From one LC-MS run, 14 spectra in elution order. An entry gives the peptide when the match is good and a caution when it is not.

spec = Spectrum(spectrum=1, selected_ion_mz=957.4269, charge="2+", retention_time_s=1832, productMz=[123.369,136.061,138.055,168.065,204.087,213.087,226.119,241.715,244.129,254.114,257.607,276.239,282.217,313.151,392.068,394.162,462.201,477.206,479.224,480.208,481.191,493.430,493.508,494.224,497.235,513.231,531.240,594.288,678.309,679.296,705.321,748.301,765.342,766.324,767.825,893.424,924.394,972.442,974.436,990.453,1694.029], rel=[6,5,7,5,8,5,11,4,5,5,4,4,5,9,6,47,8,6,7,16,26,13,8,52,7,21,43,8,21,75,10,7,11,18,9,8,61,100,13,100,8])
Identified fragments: no assignments
Peptide call: unknown

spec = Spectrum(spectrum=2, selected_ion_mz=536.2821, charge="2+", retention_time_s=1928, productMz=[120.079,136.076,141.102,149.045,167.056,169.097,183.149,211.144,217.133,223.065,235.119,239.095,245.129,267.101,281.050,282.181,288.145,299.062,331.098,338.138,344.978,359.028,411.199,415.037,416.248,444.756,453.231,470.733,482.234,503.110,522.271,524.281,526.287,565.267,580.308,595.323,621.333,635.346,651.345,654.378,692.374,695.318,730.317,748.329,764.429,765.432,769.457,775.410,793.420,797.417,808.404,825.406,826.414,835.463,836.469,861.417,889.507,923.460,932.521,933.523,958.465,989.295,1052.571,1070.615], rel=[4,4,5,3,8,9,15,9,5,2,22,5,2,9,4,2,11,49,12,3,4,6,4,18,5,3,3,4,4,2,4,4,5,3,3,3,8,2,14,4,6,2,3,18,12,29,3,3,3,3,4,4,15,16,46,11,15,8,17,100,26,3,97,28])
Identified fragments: y2 267.101; y3 338.138; y7 748.329; y8 861.417; y9 958.465; b2 211.144; b6 635.346; y7-H2O 730.317; y8-CH4SO 797.417; y9-H2O^2 470.733; a2 183.149
Peptide call: LPISSHVATM[Oxidation] - fairly confident, 90%
Species: Homo sapiens
Another precursor seems to contribute: HPAIALREY/2 at m/z 535.29, with b2 235.119; y4 580.308; y5 651.345; y6 764.429; y7 835.463; y8 932.521

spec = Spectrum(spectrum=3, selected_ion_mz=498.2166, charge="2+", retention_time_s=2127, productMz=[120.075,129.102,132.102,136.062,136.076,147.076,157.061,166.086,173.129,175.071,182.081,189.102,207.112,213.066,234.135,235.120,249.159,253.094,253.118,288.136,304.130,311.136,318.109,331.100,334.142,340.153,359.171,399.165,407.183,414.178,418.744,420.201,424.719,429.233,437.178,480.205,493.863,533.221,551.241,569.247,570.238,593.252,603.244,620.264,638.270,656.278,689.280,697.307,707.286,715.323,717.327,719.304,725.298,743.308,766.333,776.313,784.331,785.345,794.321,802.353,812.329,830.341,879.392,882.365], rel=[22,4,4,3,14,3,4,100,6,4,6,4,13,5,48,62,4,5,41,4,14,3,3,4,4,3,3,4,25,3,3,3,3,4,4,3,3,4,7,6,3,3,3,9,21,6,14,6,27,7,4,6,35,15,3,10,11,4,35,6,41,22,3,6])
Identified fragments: no assignments
Peptide call: no confident match

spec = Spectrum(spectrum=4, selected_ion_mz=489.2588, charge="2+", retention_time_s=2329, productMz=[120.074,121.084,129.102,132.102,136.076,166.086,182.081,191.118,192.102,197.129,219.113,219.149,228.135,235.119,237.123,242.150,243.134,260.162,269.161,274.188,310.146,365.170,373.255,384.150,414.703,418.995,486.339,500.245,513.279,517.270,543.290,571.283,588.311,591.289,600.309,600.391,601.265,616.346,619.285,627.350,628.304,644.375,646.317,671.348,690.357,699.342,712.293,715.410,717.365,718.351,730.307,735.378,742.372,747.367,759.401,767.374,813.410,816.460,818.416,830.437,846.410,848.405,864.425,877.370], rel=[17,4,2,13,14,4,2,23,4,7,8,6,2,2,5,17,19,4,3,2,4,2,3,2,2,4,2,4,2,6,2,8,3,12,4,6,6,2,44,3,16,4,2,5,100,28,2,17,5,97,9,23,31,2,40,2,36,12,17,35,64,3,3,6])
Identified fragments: y1 132.102; y2 260.162; y5 644.375; y6 759.401; y7 830.437; b2 219.113; b5 619.285; b5^2 310.146; b6 718.351; b7 846.410; y2-H2O 242.150; y2-NH3 243.134; y5-NH3 627.350; y6-NH3 742.372; y7-NH3 813.410; b7-H2O^2 414.703; a2 191.118; a5 591.289; a6 690.357; a7 818.416; internal VQ 228.135; internal DREV 500.245; internal REVQ 513.279
Peptide call: FADREVQL - fairly confident, 95%
Species: Homo sapiens

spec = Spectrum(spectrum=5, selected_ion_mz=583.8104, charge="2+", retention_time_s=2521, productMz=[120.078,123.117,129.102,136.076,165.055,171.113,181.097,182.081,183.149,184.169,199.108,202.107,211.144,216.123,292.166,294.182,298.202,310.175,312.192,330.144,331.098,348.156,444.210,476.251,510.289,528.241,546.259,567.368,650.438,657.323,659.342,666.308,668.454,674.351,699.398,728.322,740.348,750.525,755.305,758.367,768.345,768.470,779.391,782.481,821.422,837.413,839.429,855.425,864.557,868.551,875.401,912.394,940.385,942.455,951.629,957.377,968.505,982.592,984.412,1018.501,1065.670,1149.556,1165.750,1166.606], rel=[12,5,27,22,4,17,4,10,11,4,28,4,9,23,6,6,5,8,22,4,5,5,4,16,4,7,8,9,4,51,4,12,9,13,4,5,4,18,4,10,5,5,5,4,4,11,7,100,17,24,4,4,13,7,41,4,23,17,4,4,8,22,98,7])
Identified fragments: y1 182.081; y2 310.175; y5 657.323; y6 758.367; y7 855.425; y8 968.505; b2 199.108; b3 312.192; b5 510.289; y2-H2O 292.166; y7-H2O 837.413; b2-H2O 181.097; b3-H2O 294.182; b8-H2O 839.429; a2 171.113; p 1166.606; internal PSY-H2O 330.144; internal PSY 348.156; internal PSYK 476.251; internal PTPSY 546.259; internal PTPSYK 674.351; imm. Y 136.076
Peptide call: TPLPTPSYKY - confident, 99%
Species: Homo sapiens

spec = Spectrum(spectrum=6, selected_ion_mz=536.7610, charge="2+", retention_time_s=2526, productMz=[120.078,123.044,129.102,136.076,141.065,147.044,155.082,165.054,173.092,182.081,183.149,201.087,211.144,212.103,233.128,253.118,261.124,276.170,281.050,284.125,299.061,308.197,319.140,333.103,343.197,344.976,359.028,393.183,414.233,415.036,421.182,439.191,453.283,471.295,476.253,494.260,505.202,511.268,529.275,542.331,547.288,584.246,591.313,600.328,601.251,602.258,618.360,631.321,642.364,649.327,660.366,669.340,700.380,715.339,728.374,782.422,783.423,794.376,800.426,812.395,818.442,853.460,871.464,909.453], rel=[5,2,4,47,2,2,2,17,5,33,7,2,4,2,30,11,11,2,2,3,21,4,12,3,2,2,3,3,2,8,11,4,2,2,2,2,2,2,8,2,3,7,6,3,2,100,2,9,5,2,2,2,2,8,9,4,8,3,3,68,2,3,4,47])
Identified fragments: y1 182.081; y2 319.140; y4 505.202; y5 602.258; y6 715.339; y7 812.395; y8 909.453; b2 261.124; y5-H2O 584.246; y7-H2O 794.376; a2 233.128; internal PG 155.082; internal PL-CO 183.149; internal PL 211.144; internal PGE 284.125; internal PPL 308.197; internal PGEH 421.182; internal PLPGE 494.260; internal PPLPGE 591.313; internal PLPGEH 631.321; imm. Y 136.076
Peptide call: YPPLPGEHY - confident, 99%
Species: Homo sapiens

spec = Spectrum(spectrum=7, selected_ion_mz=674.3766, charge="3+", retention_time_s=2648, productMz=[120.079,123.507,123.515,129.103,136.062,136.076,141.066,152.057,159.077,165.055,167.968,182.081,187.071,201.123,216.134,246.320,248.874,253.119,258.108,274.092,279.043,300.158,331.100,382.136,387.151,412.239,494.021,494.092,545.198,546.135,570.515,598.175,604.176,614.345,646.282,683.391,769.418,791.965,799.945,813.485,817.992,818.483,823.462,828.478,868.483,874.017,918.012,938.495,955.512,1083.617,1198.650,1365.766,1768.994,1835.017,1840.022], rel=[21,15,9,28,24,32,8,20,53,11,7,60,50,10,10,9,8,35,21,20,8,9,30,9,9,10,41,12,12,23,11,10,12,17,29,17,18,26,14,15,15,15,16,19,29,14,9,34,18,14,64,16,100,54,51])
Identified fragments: y1 182.081; y2 253.119; y8 823.462; y8^2 412.239; y9 938.495; y13 1365.766; y13^2 683.391; y15^2 817.992; y17 1835.017; y17^2 918.012; b2 187.071; b3 258.108; b4 387.151; b7 769.418; b8 868.483; b9 955.512; b10 1083.617; b11 1198.650; b15^2 799.945; b17 1768.994; b18 1840.022; a2 159.077; internal SK 216.134; imm. Y 136.076
Peptide call: DAAEIRLVSKDGKSKGIAY - confident, 99%
Species: Homo sapiens

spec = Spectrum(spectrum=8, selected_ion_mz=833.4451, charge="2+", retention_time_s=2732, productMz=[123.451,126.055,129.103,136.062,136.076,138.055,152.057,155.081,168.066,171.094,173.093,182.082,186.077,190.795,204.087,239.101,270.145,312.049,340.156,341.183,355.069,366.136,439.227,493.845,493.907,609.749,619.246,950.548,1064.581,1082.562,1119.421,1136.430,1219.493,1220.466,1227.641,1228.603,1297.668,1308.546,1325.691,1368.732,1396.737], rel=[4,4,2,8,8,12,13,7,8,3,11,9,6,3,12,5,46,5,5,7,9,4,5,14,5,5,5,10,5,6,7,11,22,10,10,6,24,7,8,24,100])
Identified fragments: y2 173.093; y3 270.145; y4 341.183; y10 950.548; y11 1064.581; y12 1227.641; b4 439.227; b9 1082.562; b12 1325.691; b13 1396.737; y2-H2O 155.081; a13 1368.732; imm. Y 136.076
Peptide call: VPNQYNPLRGSVAPGP - fairly confident, 90%
Species: Homo sapiens

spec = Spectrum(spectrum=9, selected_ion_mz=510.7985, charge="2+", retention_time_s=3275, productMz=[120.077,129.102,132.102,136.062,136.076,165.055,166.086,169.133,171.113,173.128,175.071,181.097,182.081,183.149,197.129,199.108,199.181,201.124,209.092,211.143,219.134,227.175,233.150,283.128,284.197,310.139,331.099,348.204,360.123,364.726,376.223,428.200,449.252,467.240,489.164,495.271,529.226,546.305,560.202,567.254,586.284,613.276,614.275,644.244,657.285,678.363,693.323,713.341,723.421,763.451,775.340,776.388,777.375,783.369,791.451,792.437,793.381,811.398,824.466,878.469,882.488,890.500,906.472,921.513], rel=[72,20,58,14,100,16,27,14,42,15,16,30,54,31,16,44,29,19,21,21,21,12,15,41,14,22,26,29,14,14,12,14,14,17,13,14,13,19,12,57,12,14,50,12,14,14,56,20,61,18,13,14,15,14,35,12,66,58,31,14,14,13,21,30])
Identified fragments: y1 166.086; y3 376.223; y6 723.421; y7 824.466; y8 921.513; b2 197.129; y4-H2O 495.271; a2 169.133
Peptide call: VPTPIHPIF - fairly confident, 90%
Species: Homo sapiens

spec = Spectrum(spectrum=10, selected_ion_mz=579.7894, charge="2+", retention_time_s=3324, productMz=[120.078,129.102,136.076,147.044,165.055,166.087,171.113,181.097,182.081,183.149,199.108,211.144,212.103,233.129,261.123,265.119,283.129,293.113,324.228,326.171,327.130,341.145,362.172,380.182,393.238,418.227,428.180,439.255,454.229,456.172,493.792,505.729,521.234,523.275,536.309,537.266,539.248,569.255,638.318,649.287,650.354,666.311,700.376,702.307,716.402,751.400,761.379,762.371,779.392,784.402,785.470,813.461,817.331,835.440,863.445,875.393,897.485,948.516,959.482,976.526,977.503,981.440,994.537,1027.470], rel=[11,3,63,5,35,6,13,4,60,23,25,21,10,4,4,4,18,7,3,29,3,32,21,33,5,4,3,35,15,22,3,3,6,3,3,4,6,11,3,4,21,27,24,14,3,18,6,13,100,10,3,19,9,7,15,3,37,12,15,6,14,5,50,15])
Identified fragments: y1 182.081; y2 283.129; y3 380.182; b2 211.144; b3 324.228; b4 439.255; b5 536.309; b6 650.354; b7 779.392; b9 977.503; y2-H2O 265.119; y3-H2O 362.172; y6-H2O 702.307; y7-H2O 817.331; y9-H2O 1027.470; b7-H2O 761.379; b7-NH3 762.371; b9-H2O 959.482; a2 183.149; a7 751.400; internal PT-CO 171.113; internal PT-H2O 181.097; internal PT 199.108; internal PN 212.103; internal PID 326.171; internal DPN 327.130; internal PNE 341.145; internal DPNE 456.172; internal PIDPN 537.266; internal PNEPT 539.248; internal PIDPNE 666.311; imm. Y 136.076
Peptide call: LPIDPNEPTY - confident, 98%
Species: Homo sapiens

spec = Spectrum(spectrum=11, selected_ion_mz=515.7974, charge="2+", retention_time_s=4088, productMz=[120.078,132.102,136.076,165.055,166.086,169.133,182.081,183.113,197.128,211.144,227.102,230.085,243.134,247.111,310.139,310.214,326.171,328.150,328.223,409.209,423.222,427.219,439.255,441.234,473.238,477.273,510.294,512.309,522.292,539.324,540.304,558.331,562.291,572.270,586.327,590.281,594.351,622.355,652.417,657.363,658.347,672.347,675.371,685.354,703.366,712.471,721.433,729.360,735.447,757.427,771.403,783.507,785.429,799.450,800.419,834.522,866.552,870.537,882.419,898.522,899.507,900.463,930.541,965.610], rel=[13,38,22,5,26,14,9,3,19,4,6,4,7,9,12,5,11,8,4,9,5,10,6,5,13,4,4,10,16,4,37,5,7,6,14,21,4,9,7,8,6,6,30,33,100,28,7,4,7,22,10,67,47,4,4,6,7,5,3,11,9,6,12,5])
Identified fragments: y1 132.102; y3 328.223; b2 211.144; b4 441.234; b5 540.304; b6 703.366; b7 800.419; y3-H2O 310.214; b4-H2O 423.222; b5-H2O 522.292; b6-H2O 685.354; a5 512.309; a6 675.371; internal PET-H2O 310.139; internal PET 328.150; internal PETV 427.219; internal PETVY 590.281; imm. Y 136.076
Peptide call: LPETVYPVI - confident, 99%
Species: Homo sapiens
Another precursor seems to contribute: VM[Oxidation]APRTLLL/2 at m/z 515.31, with b2 247.111; b6 672.347; y6 712.471; y7 783.507; b7 785.429; b8 898.522; y8 930.541

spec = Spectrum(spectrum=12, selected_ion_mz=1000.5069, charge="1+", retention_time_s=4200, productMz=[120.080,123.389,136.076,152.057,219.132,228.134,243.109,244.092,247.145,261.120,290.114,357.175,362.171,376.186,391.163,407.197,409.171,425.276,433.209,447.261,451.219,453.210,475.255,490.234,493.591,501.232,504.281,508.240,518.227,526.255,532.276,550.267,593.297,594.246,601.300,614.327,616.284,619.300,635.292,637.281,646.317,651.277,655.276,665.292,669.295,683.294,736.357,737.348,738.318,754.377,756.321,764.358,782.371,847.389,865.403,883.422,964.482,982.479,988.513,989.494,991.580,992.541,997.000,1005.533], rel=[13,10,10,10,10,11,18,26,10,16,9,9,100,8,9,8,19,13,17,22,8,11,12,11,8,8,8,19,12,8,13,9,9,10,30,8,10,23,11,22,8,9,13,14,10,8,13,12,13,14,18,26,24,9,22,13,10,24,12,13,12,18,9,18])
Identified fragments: y2 219.132; y5 526.255; b2 247.145; b3 362.171; b4 475.255; b5 532.276; b6 619.300; b7 782.371; b8 883.422; y4-H2O 451.219; y5-H2O 508.240; y7-H2O 736.357; b6-H2O 601.300; b7-H2O 764.358; b8-H2O 865.403; a4 447.261; a5 504.281; a7 754.377; p-H2O 982.479; internal FDI 376.186; internal GSYT 409.171; internal FDIG 433.209; imm. F 120.080; imm. Y 136.076
Peptide call: VFDIGSYTV - confident, 99%
Species: Homo sapiens

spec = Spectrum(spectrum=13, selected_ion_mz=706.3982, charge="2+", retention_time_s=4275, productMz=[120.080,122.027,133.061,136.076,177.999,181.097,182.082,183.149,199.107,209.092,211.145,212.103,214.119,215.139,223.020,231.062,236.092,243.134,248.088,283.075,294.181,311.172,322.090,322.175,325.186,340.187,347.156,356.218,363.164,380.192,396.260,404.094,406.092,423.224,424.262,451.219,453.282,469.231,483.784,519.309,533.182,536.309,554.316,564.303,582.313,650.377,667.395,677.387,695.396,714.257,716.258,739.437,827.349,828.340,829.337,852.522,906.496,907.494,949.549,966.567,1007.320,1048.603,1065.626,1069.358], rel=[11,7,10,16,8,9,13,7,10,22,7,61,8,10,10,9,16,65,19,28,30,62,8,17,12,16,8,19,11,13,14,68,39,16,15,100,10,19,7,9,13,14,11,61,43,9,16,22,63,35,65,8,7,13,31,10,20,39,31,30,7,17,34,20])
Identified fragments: y1 133.061; y2 248.088; y3 347.156; b2 199.107; b7 739.437; b8 852.522; b9 966.567; b9^2 483.784; b10 1065.626; y2-NH3 231.062; b2-H2O 181.097; b10-NH3 1048.603
Peptide call: TPDLKALLNVVDN - fairly confident, 90%
Species: Homo sapiens

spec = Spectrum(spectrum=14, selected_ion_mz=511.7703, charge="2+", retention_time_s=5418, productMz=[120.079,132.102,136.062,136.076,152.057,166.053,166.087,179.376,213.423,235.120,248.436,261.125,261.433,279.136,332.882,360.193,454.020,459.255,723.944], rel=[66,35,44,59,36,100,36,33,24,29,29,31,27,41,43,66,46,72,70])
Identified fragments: no assignments
Peptide call: unidentified

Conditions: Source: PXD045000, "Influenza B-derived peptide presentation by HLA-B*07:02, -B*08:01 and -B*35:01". This one is from Homo sapiens. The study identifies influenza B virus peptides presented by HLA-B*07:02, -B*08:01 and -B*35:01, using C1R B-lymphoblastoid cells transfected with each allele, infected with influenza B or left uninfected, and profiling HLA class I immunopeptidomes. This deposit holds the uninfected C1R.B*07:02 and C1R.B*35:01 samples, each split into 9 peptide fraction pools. Sample details: strain: C1R.B*35:01; material: B-lymphoblastoid cells; genotype: transfected with HLA-B*35:01; treatment: uninfected; extract: HLA class I peptides immunopurified with W6/32 antibody; fraction: pool 6. The peptides under study were measured in the absence of a protease digestion step. The spectra were recorded on Q Exactive.